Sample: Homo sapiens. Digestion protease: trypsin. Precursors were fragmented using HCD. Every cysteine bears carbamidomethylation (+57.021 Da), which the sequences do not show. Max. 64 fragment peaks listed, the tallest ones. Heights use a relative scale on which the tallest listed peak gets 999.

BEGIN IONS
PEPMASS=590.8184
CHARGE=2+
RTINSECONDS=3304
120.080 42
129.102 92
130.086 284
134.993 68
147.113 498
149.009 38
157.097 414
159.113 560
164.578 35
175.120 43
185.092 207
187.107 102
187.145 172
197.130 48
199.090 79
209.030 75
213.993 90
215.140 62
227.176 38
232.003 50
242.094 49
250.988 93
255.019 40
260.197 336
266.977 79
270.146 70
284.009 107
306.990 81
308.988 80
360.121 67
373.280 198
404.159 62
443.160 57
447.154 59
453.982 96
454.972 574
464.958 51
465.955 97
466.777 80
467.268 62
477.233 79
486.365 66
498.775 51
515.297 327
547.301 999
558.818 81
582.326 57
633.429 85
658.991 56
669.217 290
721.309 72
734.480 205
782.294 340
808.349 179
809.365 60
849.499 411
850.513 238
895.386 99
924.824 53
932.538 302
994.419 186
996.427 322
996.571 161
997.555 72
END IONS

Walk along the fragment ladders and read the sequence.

Precursor m/z 590.8184 at 2+ works out to 1179.622 Da neutral mass.

y ladder (C-terminus first), start = water + proton (19.018):
y1 147.113: +128.095 = K
y2 260.197: +113.084 = L/I
y3 373.280: +113.083 = L/I
y4 486.365: +113.085 = L/I
y5 633.429: +147.064 = F
y6 734.480: +101.051 = T
y7 849.499: +115.019 = D
Taking the last y ion from MH+ leaves 331.13 = an unread stretch

b-ion series, N-terminus onward, starting at 1.007 (a proton):
b2 185.092: +184.085 = possibly P + S
b4 447.154: +262.062 = possibly D + M(+15.99), or M + M
b? 808.349: +361.195 = an unread stretch
Beyond the last b ion, up to the whole peptide (MH+, less water): 354.27 = an unread stretch

Between the cleavages of b 185.092 and y 849.499, by the precursor mass: 147.05 = M(+15.99)

These steps get as far as [gap 184.085]M(+15.99)DTFLLLK, leaving the gaps open. Mass does not tell L from I, so L stands for either.

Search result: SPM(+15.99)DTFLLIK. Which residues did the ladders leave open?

SP accounts for the 184.085 gap (calc. 184.085).
Total: 1179.621 Da calculated, 1179.622 Da from the precursor.

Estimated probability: 0.99
Identified fragments: imm. F = 120.080, y(1)-H2O = 129.102, y(1)-NH3 = 130.086, y(1) = 147.113, a(2) = 157.097, b(2) = 185.092, y(2) = 260.197, internal PM(+15.99)D = 360.121, y(3) = 373.280, b(4) = 447.154, y(8)-CH4SO²⁺ = 466.777, internal DTFL = 477.233, y(4) = 486.365, y(8)²⁺ = 498.775, y(9)²⁺ = 547.301, precursor-CH4SO²⁺ = 558.818, y(5) = 633.429, y(6) = 734.480, b(7) = 808.349, y(7) = 849.499, y(8)-CH4SO = 932.538